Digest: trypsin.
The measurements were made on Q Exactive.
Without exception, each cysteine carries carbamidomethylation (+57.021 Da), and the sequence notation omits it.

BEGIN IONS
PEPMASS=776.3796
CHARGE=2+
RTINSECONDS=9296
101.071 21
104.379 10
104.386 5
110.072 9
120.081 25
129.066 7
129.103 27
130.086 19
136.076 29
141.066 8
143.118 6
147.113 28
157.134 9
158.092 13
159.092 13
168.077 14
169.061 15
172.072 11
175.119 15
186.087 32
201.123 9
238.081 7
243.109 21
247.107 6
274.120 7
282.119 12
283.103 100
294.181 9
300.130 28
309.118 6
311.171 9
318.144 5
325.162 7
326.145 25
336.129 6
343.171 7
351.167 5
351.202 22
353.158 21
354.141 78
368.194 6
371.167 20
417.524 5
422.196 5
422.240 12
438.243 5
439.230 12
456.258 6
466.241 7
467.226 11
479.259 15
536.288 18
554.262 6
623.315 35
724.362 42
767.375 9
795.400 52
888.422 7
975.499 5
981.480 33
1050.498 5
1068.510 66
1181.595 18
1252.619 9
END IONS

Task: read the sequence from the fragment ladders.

The 2+ precursor at m/z 776.3796 corresponds to a neutral mass of 1550.745 Da.

y series (read from the C-terminus; start 19.018, water plus a proton):
y1 147.113: +128.095 = K
y2 294.181: +147.068 = F
y3 351.202: +57.021 = G
y4 422.240: +71.038 = A
y5 479.259: +57.019 = G
y6 536.288: +57.029 = G
y7 623.315: +87.027 = S
y8 724.362: +101.047 = T
y9 795.400: +71.038 = A
y10 981.480: +186.080 = W
y11 1068.510: +87.030 = S
y12 1181.595: +113.085 = L/I
MH+ minus the last y ion: 370.16 = a stretch of undetermined residues

b series, N-terminal end first, starting from the mass of a proton (1.007):
b2 186.087: +185.080 = tentatively A + N, or G + Q, order unknown
b3 300.130: +114.043 = N
b4 371.167: +71.037 = A

These steps get as far as [185.080]NALSWATSGGAGFK, leaving the gaps open. Any L could be I.

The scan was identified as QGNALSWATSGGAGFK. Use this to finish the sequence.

QG accounts for the 185.080 gap (calc. 185.080).
The peptide's calculated mass is 1550.748 Da.

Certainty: 99%
Marked peaks: 283.103 (b3-NH3), 354.141 (b4-NH3), 1068.510 (y11), 795.400 (y9), 724.362 (y8), 623.315 (y7), 981.480 (y10), 186.087 (b2), 300.130 (b3), 147.113 (y1), 129.103 (y1-H2O), 120.081 (imm. F), 351.202 (y3), 101.071 (a1), 243.109 (int GNA), 353.158 (b4-H2O), 371.167 (b4), 130.086 (y1-NH3), 536.288 (y6), 1181.595 (y12), 169.061 (b2-NH3), 479.259 (y5), 168.077 (b2-H2O), 158.092 (a2), 159.092 (imm. W), 422.240 (y4), 282.119 (b3-H2O), 172.072 (int GN), 467.226 (b5-NH3), 767.375 (precursor-H2O++), 294.181 (y2), 201.123 (int LS), 129.066 (int GA), 343.171 (a4), 466.241 (b5-H2O), 274.120 (int SW), 554.262 (b6-NH3), 1050.498 (y11-H2O)